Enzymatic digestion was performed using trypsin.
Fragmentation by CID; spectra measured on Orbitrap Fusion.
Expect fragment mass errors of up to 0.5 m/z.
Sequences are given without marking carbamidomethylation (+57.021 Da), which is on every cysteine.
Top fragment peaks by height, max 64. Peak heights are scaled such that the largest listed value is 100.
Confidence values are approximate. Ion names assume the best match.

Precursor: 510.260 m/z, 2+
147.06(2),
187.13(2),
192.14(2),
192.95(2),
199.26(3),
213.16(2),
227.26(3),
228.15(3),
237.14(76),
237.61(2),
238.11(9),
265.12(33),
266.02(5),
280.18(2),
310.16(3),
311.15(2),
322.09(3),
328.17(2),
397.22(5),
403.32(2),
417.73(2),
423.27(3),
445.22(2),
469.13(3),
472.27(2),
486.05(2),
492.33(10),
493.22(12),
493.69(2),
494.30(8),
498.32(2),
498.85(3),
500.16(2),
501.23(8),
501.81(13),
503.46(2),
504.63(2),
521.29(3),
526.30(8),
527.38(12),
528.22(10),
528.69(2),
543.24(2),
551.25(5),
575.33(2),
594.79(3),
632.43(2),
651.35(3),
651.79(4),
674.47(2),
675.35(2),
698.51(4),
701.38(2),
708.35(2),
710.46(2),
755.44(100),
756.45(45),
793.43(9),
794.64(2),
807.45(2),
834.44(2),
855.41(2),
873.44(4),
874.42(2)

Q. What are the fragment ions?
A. 310.16 -> y2, 423.27 -> y3, 551.25 -> y4, 698.51 -> y5, 755.44 -> y6, 265.12 -> b2, 322.09 -> b3, 469.13 -> b4, 873.44 -> b7, 237.14 -> a2, 501.23 -> prec-H2O^2, 756.45 -> y6 13C, 874.42 -> b7 13C

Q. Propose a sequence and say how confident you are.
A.
- TYGFQLYK (confidence 99%)